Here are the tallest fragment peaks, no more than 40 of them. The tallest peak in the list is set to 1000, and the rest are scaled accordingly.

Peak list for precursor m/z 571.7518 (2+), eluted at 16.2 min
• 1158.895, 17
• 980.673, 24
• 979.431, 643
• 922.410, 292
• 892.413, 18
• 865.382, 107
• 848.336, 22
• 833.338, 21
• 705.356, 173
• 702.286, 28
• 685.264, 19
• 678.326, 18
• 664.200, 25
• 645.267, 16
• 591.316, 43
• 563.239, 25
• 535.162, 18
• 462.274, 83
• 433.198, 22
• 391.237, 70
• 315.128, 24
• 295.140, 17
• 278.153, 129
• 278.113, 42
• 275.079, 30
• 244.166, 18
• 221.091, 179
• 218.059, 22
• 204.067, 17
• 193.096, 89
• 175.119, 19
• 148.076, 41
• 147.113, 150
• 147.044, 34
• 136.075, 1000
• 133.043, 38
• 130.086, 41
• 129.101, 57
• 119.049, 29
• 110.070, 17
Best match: YGGC(cam)NEALMK (99%)
Elemental formula: C47H75N13O16S2
Theoretical neutral mass: 1141.4896 Da
Error: -0.5 ppm
Intensity explained: 90%
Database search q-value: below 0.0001
Protein match: Dipeptidyl peptidase 1 (CTSC, P53634)
Residues: 352-361
Protein's organism: Homo sapiens
Precursor neutral mass: 1141.489 Da
Termini: one end was not made by the enzyme
Residues whose order the peaks leave open: none
Matched peaks:
• 1158.895, 17 <unknown>
• 980.673, 24 <unknown>
• 979.431, 643 <y9>
• 922.410, 292 <y8>
• 892.413, 18 <unknown>
• 865.382, 107 <y7>
• 848.336, 22 <unknown>
• 833.338, 21 <unknown>
• 705.356, 173 <y6>
• 702.286, 28 <unknown>
• 685.264, 19 <unknown>
• 678.326, 18 <unknown>
• 664.200, 25 <b6-NH3>
• 645.267, 16 <unknown>
• 591.316, 43 <y5>
• 563.239, 25 <parent-NH3²⁺>
• 535.162, 18 <b5-NH3>
• 462.274, 83 <y4>
• 433.198, 22 <y7²⁺>
• 391.237, 70 <y3>
• 315.128, 24 <int NEA>
• 295.140, 17 <unknown>
• 278.153, 129 <y2>
• 278.113, 42 <b3>
• 275.079, 30 <int C(cam)N>
• 244.166, 18 <unknown>
• 221.091, 179 <b2>
• 218.059, 22 <int GC(cam)>
• 204.067, 17 <unknown>
• 193.096, 89 <a2>
• 175.119, 19 <unknown>
• 148.076, 41 <unknown>
• 147.113, 150 <y1>
• 147.044, 34 <unknown>
• 136.075, 1000 <immonium Y>
• 133.043, 38 <immonium C(cam)>
• 130.086, 41 <y1-NH3>
• 129.101, 57 <y1-H2O>
• 119.049, 29 <unknown>
• 110.070, 17 <unknown>

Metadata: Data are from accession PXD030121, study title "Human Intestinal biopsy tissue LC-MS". The sample comes from Homo sapiens. Experimental condition: material: colon biopsy tissue; clinical group: severe ulcerative colitis; treatment: none (no infliximab history). Peptides were produced with trypsin as the protease. Note that the data were acquired on Orbitrap Exploris 480 with HCD fragmentation.